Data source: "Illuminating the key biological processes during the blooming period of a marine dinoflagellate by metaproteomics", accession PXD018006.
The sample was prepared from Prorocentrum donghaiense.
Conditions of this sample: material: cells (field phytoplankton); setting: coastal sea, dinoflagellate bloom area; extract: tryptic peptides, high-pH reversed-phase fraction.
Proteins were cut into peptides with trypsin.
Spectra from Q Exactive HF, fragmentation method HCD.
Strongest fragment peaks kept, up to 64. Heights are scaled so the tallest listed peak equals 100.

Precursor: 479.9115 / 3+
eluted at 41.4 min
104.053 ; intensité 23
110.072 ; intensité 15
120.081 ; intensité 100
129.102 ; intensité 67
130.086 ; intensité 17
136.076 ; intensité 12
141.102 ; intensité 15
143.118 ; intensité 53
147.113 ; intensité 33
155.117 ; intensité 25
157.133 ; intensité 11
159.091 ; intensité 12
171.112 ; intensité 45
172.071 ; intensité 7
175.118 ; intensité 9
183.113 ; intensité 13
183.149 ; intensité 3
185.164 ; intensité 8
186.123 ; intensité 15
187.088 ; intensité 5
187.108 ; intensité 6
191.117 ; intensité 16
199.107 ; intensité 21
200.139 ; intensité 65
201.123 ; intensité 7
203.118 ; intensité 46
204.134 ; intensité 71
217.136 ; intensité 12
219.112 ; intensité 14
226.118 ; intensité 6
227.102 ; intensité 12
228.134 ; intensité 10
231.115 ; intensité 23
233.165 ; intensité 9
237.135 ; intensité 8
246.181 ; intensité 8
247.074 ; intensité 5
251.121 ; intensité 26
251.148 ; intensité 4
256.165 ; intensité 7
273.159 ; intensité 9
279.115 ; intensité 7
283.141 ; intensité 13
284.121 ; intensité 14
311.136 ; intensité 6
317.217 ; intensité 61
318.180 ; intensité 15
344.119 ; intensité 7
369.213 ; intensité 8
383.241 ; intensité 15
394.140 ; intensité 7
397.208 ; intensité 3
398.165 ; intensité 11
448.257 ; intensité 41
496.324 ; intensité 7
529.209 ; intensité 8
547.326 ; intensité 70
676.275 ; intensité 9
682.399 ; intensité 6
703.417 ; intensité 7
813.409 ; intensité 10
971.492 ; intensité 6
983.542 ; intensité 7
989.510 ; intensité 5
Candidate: VAFMDGNGVVMLGK [confident]
Modified residues: none
Chemical formula: C63H104N16O18S2
Explained intensity: 62%
Bonds covered: 9 of 13
Precursor neutral mass: 1436.713 Da
Ions assigned:
104.053 ; intensité 23 imm. M
110.072 ; intensité 15 unassigned
120.081 ; intensité 100 imm. F
129.102 ; intensité 67 y1-18
130.086 ; intensité 17 y1-17
136.076 ; intensité 12 unassigned
141.102 ; intensité 15 unassigned
143.118 ; intensité 53 a2
147.113 ; intensité 33 y1
155.117 ; intensité 25 unassigned
157.133 ; intensité 11 unassigned
159.091 ; intensité 12 unassigned
171.112 ; intensité 45 b2
172.071 ; intensité 7 internal GN
175.118 ; intensité 9 unassigned
183.113 ; intensité 13 unassigned
183.149 ; intensité 3 unassigned
185.164 ; intensité 8 unassigned
186.123 ; intensité 15 y2-18
187.088 ; intensité 5 unassigned
187.108 ; intensité 6 y2-17
191.117 ; intensité 16 internal AF-28
199.107 ; intensité 21 unassigned
200.139 ; intensité 65 unassigned
201.123 ; intensité 7 unassigned
203.118 ; intensité 46 unassigned
204.134 ; intensité 71 y2
217.136 ; intensité 12 unassigned
219.112 ; intensité 14 internal AF
226.118 ; intensité 6 unassigned
227.102 ; intensité 12 unassigned
228.134 ; intensité 10 unassigned
231.115 ; intensité 23 internal VM
233.165 ; intensité 9 unassigned
237.135 ; intensité 8 unassigned
246.181 ; intensité 8 unassigned
247.074 ; intensité 5 internal MD
251.121 ; intensité 26 internal FM-28
251.148 ; intensité 4 unassigned
256.165 ; intensité 7 internal GVV
273.159 ; intensité 9 unassigned
279.115 ; intensité 7 internal FM
283.141 ; intensité 13 unassigned
284.121 ; intensité 14 unassigned
311.136 ; intensité 6 unassigned
317.217 ; intensité 61 y3
318.180 ; intensité 15 b3
344.119 ; intensité 7 internal DGNG
369.213 ; intensité 8 unassigned
383.241 ; intensité 15 unassigned
394.140 ; intensité 7 internal FMD
397.208 ; intensité 3 unassigned
398.165 ; intensité 11 unassigned
448.257 ; intensité 41 y4
496.324 ; intensité 7 unassigned
529.209 ; intensité 8 unassigned
547.326 ; intensité 70 y5
676.275 ; intensité 9 unassigned
682.399 ; intensité 6 unassigned
703.417 ; intensité 7 y7
813.409 ; intensité 10 unassigned
971.492 ; intensité 6 y10-18
983.542 ; intensité 7 unassigned
989.510 ; intensité 5 y10